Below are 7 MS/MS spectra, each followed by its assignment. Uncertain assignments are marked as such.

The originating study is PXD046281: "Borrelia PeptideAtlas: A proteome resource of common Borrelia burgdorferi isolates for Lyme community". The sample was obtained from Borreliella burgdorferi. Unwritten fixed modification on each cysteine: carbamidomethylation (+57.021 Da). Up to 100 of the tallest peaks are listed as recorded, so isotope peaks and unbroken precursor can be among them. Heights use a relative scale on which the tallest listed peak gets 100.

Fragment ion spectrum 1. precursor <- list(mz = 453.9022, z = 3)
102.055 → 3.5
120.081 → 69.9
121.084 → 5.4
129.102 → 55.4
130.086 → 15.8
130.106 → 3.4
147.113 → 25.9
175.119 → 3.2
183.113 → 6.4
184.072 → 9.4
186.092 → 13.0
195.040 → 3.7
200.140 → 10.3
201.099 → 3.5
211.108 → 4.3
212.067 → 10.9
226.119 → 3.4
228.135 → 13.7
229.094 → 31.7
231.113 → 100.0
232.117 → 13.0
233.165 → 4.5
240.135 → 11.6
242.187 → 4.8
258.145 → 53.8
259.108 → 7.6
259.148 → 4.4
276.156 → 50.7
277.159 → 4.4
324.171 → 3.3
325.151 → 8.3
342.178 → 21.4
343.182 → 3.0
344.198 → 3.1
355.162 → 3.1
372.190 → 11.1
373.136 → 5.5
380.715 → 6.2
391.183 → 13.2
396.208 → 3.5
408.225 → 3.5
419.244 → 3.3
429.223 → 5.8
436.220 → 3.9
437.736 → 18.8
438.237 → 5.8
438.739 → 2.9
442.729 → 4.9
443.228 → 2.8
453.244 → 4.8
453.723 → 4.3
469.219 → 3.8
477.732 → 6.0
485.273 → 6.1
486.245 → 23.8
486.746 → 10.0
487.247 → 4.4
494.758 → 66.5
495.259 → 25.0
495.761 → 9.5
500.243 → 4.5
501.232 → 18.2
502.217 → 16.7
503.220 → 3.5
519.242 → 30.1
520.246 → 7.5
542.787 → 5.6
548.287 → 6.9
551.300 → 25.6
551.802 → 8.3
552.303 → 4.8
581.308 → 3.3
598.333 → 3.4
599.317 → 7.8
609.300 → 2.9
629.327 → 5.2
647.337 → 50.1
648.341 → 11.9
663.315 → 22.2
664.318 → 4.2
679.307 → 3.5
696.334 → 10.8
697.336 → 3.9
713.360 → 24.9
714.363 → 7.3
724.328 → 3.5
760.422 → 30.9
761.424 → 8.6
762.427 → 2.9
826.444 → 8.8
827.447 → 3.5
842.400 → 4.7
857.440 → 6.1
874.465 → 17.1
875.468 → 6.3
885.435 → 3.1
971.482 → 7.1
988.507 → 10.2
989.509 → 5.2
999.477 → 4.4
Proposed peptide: [Glu->pyro-Glu]-EFINNLKQDEK (high)
Error: +1.3 ppm; Residues the ladder does not order: E1-F2
What each peak is: a(2) (231.113), Imm-F (120.081), y(8)(2+) (494.758), y(1)-H2O (129.102), y(2)-H2O (258.145), y(2) (276.156), y(5) (647.337), internal-NN (229.094), y(6) (760.422), y(4) (519.242), y(1) (147.113), y(9)(2+) (551.300), y(8)(2+) 13C (495.259), b(6) (713.360), internal-INN (342.178), y(7)(2+) (437.736), y(4)-H2O (501.232), y(7) (874.465), y(4)-NH3 (502.217), y(1)-NH3 (130.086), internal-IN (228.135), y(3) (391.183), a(2) 13C (232.117), y(5) 13C (648.341), b(3) (372.190), b(6)-NH3 (696.334), internal-IN-CO (200.140), y(8) (988.507), y(8)(2+) 13C2 (495.761), y(6) 13C (761.424), y(9)(2+) 13C (551.802), b(2) (259.108), y(4) 13C (520.246), b(6) 13C (714.363), y(8)-NH3 (971.482), y(7) 13C (875.468), y(6)(2+) (380.715), internal-LKQD (485.273), y(7)-NH3 (857.440), y(7)(2+) 13C (438.237), y(7)-NH3(2+) (429.223), internal-QDE (373.136), Imm-F 13C (121.084), y(8) 13C (989.509), y(5)-H2O (629.327), y(9)(2+) 13C2 (552.303), internal-LK (242.187), y(2)-H2O 13C (259.148), y(2) 13C (277.159), b(6)-NH3 13C (697.336), y(4)-NH3 13C (503.220), internal-NN-CO (201.099), Imm-E (102.055), y(1)-H2O 13C (130.106), y(5)(2+) (324.171), a(3) (344.198), internal-INN 13C (343.182), y(6) 13C2 (762.427), y(7)(2+) 13C2 (438.739)

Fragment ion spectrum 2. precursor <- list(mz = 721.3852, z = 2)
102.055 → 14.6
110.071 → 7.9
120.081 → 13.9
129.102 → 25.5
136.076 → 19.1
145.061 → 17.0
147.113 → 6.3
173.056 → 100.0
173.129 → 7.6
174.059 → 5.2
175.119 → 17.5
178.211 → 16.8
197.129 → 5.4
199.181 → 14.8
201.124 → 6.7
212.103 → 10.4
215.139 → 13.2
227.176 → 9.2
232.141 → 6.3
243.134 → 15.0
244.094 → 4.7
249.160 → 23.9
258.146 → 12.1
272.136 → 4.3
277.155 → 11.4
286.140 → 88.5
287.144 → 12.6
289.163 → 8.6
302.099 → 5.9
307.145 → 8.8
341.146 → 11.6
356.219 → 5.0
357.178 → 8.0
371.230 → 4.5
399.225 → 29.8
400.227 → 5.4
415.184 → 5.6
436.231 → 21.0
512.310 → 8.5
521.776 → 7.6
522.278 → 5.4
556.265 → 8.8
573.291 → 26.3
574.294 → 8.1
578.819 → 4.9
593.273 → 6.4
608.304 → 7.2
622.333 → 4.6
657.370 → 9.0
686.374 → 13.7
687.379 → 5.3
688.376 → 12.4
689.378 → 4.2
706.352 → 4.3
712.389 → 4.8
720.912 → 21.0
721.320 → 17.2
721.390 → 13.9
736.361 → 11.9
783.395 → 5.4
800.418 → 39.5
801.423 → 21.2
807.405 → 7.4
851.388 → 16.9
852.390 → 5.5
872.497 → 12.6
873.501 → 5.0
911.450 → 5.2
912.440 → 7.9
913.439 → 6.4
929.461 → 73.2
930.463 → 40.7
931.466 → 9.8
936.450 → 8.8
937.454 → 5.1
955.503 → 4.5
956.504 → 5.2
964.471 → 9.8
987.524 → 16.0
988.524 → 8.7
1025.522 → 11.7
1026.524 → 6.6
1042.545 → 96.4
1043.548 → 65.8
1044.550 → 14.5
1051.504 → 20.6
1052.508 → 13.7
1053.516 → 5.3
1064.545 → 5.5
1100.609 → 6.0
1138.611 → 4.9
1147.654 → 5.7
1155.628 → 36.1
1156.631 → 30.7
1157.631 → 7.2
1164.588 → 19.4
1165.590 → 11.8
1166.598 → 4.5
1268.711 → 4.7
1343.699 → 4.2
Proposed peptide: [Acetyl]-EIILENLHFNR selected as M+2 (fairly high)
Residues the ladder does not order: none
What each peak is: y(8) (1042.545), y(7) (929.461), y(8) 13C (1043.548), y(7) 13C (930.463), y(6) (800.418), y(9) (1155.628), y(9) 13C (1156.631), y(4) (573.291), y(6) 13C (801.423), y(3) (436.231), y(1) (175.119), b(8)-NH3 (987.524), Imm-E (102.055), y(8) 13C2 (1044.550), Imm-F (120.081), y(5) (686.374), y(5) 13C2 (688.376), y(8)-NH3 (1025.522), y(7) 13C2 (931.466), y(4)-NH3 (556.265), b(8)-NH3 13C (988.524), y(2) (289.163), y(4) 13C (574.294), internal-LEN (357.178), Imm-H (110.071), y(7)-NH3 (912.440), y(8)(2+) (521.776), y(9) 13C2 (1157.631), y(8)-NH3 13C (1026.524), y(7)-NH3 13C (913.439), y(8)(2+) 13C (522.278), y(6)-NH3 (783.395), y(5) 13C (687.379), y(7)-H2O (911.450), internal-ILE (356.219), y(9)-NH3 (1138.611), y(10) (1268.711), y(2)-NH3 (272.136), y(5) 13C3 (689.378)

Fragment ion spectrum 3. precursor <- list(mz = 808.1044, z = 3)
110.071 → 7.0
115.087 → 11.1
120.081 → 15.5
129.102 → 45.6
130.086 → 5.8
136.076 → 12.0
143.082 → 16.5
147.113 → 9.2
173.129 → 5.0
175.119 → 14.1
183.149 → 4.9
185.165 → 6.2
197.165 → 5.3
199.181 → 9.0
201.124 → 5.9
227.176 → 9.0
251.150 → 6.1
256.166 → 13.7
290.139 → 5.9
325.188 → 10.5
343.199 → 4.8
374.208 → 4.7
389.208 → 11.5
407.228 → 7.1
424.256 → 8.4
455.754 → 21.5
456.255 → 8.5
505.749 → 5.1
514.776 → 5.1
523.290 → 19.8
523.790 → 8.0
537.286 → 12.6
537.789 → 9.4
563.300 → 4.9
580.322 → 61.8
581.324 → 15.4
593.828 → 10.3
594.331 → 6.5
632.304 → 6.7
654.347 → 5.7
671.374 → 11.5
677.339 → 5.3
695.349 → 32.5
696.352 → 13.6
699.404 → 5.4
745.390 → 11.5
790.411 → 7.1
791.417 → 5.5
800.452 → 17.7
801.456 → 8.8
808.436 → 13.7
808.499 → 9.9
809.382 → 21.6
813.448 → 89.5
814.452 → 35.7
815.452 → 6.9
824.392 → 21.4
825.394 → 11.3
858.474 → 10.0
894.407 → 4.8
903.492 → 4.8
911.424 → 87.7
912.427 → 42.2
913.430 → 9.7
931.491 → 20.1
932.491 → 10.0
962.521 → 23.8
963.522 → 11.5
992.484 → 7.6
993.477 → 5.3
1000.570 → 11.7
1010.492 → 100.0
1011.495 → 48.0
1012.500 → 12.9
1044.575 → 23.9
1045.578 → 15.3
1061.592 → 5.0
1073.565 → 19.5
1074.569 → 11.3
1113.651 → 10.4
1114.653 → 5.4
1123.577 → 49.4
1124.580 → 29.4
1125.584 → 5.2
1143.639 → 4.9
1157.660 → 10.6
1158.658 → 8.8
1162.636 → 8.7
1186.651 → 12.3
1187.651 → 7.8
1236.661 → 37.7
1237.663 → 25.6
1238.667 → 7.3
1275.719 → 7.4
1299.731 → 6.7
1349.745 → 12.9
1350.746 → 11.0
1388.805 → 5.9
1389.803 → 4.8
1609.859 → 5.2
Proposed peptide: [Acetyl]-VLSVKEN[Deamidated]PYLLIVSEN[Deamidated]GYGKR (high)
Error: +5.0 ppm; Residues the ladder does not order: V1-N7, Y18-K20
What each peak is: y(9) (1010.492), b(7) (813.448), y(8) (911.424), y(5) (580.322), y(10) (1123.577), y(9) 13C (1011.495), y(8) 13C (912.427), y(11) (1236.661), b(7) 13C (814.452), y(6) (695.349), y(10) 13C (1124.580), y(11) 13C (1237.663), b(8)(2+) (455.754), y(7) (824.392), y(4) (523.290), b(9) (1073.565), y(5) 13C (581.324), y(1) (175.119), y(6) 13C (696.352), y(12) (1349.745), y(9) 13C2 (1012.500), b(9)(2+) (537.286), b(10) (1186.651), Imm-Y (136.076), b(9) 13C (1074.569), y(7) 13C (825.394), y(12) 13C (1350.746), b(10)(2+) (593.828), y(8) 13C2 (913.430), b(9)(2+) 13C (537.789), a(2) (227.176), a(10) (1158.658), b(8)(2+) 13C (456.255), b(10) 13C (1187.651), y(9)-H2O (992.484), y(11) 13C2 (1238.667), b(7)(2+) (407.228), b(7) 13C2 (815.452), b(11) (1299.731), b(10)(2+) 13C (594.331), internal-LS (201.124), y(9)-H2O 13C (993.477), y(14) (1609.859), y(10) 13C2 (1125.584), y(9)(2+) (505.749), internal-LS-CO (173.129), y(5)-NH3 (563.300), y(8)-NH3 (894.407), internal-PYL (374.208)

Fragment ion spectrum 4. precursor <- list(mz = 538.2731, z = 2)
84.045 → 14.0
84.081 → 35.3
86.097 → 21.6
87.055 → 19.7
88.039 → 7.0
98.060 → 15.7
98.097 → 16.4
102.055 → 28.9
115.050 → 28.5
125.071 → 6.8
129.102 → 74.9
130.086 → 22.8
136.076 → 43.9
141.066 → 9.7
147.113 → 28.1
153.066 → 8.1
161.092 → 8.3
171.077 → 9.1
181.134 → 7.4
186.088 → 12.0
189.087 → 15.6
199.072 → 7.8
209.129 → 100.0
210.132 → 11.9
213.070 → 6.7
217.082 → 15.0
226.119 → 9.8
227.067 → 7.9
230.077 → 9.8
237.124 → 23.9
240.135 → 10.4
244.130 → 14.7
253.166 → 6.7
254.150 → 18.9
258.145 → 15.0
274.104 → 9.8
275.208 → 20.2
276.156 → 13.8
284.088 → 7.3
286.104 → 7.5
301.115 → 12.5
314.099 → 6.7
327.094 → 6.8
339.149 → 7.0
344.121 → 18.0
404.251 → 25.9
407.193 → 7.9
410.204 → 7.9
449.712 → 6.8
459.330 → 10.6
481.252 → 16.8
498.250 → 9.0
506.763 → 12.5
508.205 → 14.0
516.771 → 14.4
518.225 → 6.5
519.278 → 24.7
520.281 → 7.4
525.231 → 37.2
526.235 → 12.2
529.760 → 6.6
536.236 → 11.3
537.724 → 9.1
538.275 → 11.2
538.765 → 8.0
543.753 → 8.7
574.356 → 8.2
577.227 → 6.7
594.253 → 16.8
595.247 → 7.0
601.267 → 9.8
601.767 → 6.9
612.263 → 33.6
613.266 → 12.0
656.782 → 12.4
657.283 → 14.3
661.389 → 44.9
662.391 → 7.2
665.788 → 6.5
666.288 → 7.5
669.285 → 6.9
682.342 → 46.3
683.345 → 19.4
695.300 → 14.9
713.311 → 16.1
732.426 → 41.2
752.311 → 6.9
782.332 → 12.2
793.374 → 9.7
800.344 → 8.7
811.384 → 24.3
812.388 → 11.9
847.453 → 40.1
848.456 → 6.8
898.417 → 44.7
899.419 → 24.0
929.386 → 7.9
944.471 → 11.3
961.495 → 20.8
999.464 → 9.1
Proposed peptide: [Acetyl]-ANDASDAIKK selected as M+1 (fairly high)
Residues the ladder does not order: A7-I8
What each peak is: y(1)-H2O (129.102), y(6) (661.389), y(7) (732.426), y(8) (847.453), Imm-K-NH3 (84.081), y(1) (147.113), y(1)-NH3 (130.086), Imm-L/I (86.097), y(9) (961.495), y(2) (275.208), Imm-N (87.055), y(9)(2+) (481.252), internal-NDA (301.115), b(8)-H2O (782.332), y(9)-NH3 (944.471), y(4) (459.330), internal-DAS (274.104), b(8) (800.344), y(5) (574.356), y(6) 13C (662.391), Imm-D (88.039), y(8) 13C (848.456)

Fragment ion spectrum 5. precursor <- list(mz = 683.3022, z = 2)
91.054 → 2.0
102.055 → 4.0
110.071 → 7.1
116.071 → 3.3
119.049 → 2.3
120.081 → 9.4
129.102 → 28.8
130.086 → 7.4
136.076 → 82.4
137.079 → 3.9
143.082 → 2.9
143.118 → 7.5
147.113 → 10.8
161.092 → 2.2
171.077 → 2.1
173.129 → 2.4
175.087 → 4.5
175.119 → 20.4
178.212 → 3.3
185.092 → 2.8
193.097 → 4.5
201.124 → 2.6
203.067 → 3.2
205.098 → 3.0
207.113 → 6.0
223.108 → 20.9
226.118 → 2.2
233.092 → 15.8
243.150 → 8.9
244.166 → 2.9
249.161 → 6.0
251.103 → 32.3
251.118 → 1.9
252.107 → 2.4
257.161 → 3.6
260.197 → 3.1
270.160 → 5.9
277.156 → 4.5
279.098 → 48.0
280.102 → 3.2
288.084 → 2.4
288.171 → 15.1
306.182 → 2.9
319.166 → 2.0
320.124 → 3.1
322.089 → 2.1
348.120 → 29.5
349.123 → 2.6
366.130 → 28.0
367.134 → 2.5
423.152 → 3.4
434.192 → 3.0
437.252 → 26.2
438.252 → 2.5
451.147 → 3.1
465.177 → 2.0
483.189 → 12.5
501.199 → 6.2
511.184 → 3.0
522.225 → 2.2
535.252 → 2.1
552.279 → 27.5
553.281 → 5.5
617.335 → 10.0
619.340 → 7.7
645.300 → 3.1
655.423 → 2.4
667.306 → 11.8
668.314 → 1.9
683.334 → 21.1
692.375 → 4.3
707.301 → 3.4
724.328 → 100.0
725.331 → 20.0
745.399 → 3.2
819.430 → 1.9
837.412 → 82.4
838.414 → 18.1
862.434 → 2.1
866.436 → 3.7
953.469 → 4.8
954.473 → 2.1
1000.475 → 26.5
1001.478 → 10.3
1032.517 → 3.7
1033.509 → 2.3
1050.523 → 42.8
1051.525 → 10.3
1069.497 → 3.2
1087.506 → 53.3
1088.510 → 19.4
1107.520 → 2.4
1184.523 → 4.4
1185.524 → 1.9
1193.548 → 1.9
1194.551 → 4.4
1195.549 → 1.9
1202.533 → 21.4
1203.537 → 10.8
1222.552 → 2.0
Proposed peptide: YDSN[Deamidated]S[Phospho]N[Deamidated]SKKIK (low) / YDSN[Deamidated]SN[Deamidated]S[Phospho]KKIK (low)
What each peak is, taking the likeliest candidate: Imm-Y (136.076), y(9) (1087.506), b(2) (279.098), a(2) (251.103), b(3)-H2O (348.120), y(1)-H2O (129.102), b(3) (366.130), y(8) (1000.475), y(10) (1202.533), y(9) 13C (1088.510), y(1) (147.113), y(10) 13C (1203.537), y(8) 13C (1001.478), y(1)-NH3 (130.086), y(10)-H2O (1184.523), Imm-Y 13C (137.079), b(2) 13C (280.102), y(9)-H2O (1069.497), y(2) (260.197), b(3)-H2O 13C (349.123), b(3) 13C (367.134), a(2) 13C (252.107), y(9)-H2O(2+) (535.252), y(10)-H2O 13C (1185.524)

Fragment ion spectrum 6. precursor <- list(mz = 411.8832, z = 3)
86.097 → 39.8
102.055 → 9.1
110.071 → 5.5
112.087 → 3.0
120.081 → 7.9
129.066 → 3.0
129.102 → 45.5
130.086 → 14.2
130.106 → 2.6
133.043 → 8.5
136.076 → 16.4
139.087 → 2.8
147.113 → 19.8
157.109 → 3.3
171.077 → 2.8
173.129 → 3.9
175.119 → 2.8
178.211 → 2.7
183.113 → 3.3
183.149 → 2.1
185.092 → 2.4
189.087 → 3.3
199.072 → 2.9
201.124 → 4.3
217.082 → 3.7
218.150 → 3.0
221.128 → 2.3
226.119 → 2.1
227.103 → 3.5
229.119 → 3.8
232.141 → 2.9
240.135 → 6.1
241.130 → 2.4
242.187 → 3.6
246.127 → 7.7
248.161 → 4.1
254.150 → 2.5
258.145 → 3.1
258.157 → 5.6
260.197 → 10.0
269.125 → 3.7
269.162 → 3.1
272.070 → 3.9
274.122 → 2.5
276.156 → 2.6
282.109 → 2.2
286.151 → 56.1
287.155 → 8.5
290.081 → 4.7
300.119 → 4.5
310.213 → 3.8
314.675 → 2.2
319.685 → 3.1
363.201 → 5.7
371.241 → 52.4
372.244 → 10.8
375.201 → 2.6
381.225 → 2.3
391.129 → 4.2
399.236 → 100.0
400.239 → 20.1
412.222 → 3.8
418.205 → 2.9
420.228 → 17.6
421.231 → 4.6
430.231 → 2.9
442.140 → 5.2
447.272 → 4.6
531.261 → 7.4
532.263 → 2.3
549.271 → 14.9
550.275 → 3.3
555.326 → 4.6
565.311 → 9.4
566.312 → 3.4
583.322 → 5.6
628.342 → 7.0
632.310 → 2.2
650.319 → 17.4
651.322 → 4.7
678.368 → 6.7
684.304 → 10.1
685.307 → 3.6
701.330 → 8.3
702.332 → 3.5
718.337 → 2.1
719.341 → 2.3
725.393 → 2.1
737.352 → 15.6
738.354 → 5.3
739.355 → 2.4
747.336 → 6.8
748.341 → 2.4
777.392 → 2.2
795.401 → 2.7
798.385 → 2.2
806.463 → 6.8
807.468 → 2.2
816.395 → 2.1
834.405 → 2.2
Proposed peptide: RELPSTECLK selected as M+1 (high)
Residues the ladder does not order: R1-E2
What each peak is: b(3) (399.236), b(2) (286.151), a(3) (371.241), y(1)-H2O (129.102), Imm-L/I (86.097), b(3) 13C (400.239), y(1) (147.113), y(3) (420.228), y(5) (650.319), y(6) (737.352), y(4) (549.271), y(1)-NH3 (130.086), a(3) 13C (372.244), y(2) (260.197), b(5)-H2O (565.311), Imm-E (102.055), Imm-C(cam) (133.043), b(2) 13C (287.155), internal-CL-CO (246.127), y(4)-H2O (531.261), b(4)-NH3(2+) (240.135), b(5) (583.322), a(2) (258.157), y(6) 13C (738.354), y(5) 13C (651.322), internal-EC (290.081), a(5) (555.326), y(3) 13C (421.231), internal-TEC (391.129), internal-EC-H2O (272.070), b(2)-NH3 (269.125), y(2)-H2O (242.187), b(5)-H2O 13C (566.312), internal-ST (189.087), y(4) 13C (550.275), Imm-R-NH3 (112.087), internal-ST-H2O (171.077), b(7)-H2O (795.401), y(1)-H2O 13C (130.106), internal-CL (274.122), internal-PS (185.092), y(6) 13C2 (739.355), y(6)-H2O (719.341), b(3)-H2O (381.225), y(4)-H2O 13C (532.263), y(7) (834.405), y(5)-H2O (632.310), y(7)-H2O (816.395)

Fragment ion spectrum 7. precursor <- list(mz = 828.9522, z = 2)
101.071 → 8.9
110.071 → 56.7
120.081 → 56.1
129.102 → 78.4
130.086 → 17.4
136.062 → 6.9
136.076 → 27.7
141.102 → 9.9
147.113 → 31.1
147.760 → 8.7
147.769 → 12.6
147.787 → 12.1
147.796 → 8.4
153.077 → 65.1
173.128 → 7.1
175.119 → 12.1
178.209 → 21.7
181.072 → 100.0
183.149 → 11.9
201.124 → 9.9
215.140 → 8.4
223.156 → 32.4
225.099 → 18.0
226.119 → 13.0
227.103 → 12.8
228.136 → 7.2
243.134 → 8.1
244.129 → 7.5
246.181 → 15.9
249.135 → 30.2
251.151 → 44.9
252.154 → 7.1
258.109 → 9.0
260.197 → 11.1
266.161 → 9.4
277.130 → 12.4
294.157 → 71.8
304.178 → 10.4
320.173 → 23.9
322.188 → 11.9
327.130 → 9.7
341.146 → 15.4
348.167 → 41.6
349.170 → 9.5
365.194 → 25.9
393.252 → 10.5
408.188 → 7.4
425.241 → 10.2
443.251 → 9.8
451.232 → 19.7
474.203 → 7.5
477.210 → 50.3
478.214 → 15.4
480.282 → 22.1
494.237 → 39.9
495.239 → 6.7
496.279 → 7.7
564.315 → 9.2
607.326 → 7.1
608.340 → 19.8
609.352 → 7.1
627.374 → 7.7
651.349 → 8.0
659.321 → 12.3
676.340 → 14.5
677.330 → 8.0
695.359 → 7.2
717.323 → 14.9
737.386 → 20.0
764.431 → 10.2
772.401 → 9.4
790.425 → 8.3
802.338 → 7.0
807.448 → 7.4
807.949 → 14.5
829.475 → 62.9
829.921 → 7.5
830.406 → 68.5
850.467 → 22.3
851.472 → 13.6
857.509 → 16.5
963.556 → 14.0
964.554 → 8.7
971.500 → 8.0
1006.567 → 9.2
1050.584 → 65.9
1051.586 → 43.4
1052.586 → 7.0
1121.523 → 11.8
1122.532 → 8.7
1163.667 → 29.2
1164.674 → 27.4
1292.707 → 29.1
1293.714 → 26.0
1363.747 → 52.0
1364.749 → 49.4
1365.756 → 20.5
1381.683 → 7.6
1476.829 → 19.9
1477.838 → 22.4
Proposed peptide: [Acetyl]-HLAEISLLEQSFVK selected as M+1 (high)
Residues the ladder does not order: none
What each peak is: y(1)-H2O (129.102), y(9) (1050.584), Imm-H (110.071), Imm-F (120.081), y(12) (1363.747), y(12) 13C (1364.749), y(9) 13C (1051.586), y(1) (147.113), y(10) (1163.667), y(11) (1292.707), y(10) 13C (1164.674), y(11) 13C (1293.714), y(13) 13C (1477.838), y(7) (850.467), y(4) (480.282), y(12) 13C2 (1365.756), y(6) (737.386), y(13) (1476.829), y(5) (608.340), y(1)-NH3 (130.086), y(2) (246.181), y(8) (963.556), y(7) 13C (851.472), y(3) (393.252), internal-EISL (443.251), Imm-Q (101.071), y(8) 13C (964.554), y(5) 13C (609.352), y(9) 13C2 (1052.586)